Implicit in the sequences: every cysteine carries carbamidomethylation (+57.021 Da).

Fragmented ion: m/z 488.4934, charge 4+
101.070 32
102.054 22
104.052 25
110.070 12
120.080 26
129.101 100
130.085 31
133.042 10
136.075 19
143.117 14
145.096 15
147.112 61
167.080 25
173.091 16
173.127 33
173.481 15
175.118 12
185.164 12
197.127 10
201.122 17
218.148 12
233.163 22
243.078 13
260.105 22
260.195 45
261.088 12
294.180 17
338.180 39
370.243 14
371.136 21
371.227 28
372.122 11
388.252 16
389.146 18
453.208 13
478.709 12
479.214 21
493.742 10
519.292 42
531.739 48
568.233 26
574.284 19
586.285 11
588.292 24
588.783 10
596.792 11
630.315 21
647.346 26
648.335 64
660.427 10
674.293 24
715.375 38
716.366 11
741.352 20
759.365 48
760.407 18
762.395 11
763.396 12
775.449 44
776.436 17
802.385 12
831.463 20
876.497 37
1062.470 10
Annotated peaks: 101.070 is immonium Q, 102.054 is immonium E, 104.052 is immonium M, 129.101 is y_1-H2O, 130.085 is y_1-NH3, 145.096 is a_2, 147.112 is y_1, 173.091 is b_2, 260.195 is y_2, 370.243 is y_3-H2O, 371.136 is internal QEM-H2O, 371.227 is y_3-NH3, 388.252 is y_3, 389.146 is internal QEM, 519.292 is y_4, 531.739 is b_9²⁺, 648.335 is y_5, 674.293 is b_6, 759.365 is y_6-NH3, 802.385 is b_7, 1062.470 is b_9
Leading candidate: ATKDEEKMEIQEMQLK
Confidence: 0.99
Modified residues: none
Chemical formula: C81H139N21O30S2
Mass error: +0.3 ppm
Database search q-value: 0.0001
Source protein: Gamma-secretase subunit APH-1 (ROHU_010430, A0A498LY90)
Protein positions: 98-113
Measured neutral mass: 1949.944 Da
Stretches of unproven order: A1-T2, K3-E6, M8-E9, I10-Q11

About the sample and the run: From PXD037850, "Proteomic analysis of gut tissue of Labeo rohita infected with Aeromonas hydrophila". Source species: Labeo rohita. Proteins were cut into peptides with trypsin. The instrument was Orbitrap Fusion, and the fragmentation method was HCD.